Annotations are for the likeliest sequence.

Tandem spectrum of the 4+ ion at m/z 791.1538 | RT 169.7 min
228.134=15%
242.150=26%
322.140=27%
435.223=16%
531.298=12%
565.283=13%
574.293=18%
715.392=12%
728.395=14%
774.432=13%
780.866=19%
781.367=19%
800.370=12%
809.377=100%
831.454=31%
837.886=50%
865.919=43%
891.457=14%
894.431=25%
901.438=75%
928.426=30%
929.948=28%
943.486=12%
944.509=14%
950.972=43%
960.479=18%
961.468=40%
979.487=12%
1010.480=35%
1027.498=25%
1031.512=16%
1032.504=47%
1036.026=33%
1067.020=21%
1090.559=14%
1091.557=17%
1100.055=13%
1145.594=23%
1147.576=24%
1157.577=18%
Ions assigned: -
Candidate peptides: no confident match

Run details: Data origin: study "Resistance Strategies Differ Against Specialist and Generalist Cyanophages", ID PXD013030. Sample details: organism: Synechococcus; treatment: cyanophage infection. The protease used was trypsin. Acquisition: HCD on Q Exactive.